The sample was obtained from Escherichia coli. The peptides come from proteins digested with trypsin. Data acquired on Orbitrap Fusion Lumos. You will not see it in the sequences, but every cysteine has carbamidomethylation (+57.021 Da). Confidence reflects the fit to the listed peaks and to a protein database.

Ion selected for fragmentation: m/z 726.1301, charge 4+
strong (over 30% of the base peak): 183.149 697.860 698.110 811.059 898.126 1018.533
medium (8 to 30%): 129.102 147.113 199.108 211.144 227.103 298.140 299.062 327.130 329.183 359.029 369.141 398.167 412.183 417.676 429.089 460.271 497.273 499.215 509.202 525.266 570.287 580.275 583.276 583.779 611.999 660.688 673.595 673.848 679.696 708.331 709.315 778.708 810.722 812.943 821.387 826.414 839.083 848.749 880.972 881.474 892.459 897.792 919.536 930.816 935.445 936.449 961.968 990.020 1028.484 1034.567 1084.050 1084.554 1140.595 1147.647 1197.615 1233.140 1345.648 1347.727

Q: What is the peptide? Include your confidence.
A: LPPEANLMGFAHYLEALDFQREIVK
Chance of being right: 99%

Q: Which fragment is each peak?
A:
y(24)⁴⁺+i	698.110
y(24)⁴⁺	697.860
y(23)³⁺+i	898.126
a(2)	183.149
y(17)²⁺	1018.533
y(18)²⁺+i	1084.554
y(23)³⁺	897.792
b(2)	211.144
y(23)⁴⁺+i	673.848
y(7)²⁺	460.271
y(23)⁴⁺	673.595
internal PEA	298.140
y(18)²⁺	1084.050
y(14)²⁺+i	881.474
y(8)	1034.567
y(19)²⁺	1140.595
y(1)	147.113
internal PEAN	412.183
y(1)-H2O	129.102
y(21)²⁺	1233.140
y(16)²⁺	990.020
internal PEANL	525.266
y(7)	919.536
y(9)	1147.647
y(20)²⁺	1197.615
y(14)²⁺	880.972
y(11)	1347.727